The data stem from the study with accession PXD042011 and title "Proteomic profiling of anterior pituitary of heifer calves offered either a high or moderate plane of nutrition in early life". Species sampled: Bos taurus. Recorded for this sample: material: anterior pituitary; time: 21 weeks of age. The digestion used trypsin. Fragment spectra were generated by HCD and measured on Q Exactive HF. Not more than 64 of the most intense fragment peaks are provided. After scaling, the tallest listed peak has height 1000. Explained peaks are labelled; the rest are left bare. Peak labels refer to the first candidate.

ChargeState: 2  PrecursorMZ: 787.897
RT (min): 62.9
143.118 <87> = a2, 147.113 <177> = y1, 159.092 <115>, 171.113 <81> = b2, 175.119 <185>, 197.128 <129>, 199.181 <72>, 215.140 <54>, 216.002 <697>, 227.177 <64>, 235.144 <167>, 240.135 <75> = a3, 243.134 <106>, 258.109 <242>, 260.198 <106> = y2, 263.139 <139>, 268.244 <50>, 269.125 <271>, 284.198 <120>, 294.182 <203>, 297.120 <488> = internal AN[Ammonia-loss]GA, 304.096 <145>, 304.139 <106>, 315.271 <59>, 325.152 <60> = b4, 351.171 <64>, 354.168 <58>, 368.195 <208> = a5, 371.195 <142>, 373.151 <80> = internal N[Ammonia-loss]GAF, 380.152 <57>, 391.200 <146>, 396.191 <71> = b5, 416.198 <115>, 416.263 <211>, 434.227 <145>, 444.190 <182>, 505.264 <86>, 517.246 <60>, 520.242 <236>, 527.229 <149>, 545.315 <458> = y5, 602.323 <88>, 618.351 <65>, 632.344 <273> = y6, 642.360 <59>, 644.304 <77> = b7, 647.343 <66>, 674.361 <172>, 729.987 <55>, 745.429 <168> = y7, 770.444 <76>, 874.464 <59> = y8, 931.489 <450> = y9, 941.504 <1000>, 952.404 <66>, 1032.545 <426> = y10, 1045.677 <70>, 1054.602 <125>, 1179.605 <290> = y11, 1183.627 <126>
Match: VAN[Ammonia-loss]GAFTGEISPGMIK (0.70)
Observed mass: 1573.779 Da